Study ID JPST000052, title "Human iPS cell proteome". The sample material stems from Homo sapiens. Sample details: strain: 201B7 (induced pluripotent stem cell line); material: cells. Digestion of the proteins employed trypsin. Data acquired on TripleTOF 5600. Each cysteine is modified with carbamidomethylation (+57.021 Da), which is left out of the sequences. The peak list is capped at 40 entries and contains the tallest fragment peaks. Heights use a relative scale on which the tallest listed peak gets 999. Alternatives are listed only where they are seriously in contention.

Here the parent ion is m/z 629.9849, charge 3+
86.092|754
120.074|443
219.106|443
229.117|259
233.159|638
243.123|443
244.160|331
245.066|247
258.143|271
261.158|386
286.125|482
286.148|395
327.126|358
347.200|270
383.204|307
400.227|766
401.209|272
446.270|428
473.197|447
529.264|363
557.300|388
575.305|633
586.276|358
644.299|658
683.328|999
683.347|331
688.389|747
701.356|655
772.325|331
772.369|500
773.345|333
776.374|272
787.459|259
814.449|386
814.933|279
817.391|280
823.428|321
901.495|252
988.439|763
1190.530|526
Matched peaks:
400.227,y3
529.264,y4
644.299,y5
772.369,y7
988.439,y9
1190.530,y11
286.148,y2-17
383.204,y3-17
258.143,a3
Proposed sequence: DGLVSLLTTSEGADEPQR (prob. 90%)
Formula: C78H130N22O32; Monoisotopic mass: 1886.9222 Da; Precursor error: +5.7 ppm; Share of listed intensity explained: 26%; Bond coverage: 6 of 17; Source protein: Galactokinase (GALK1, P51570)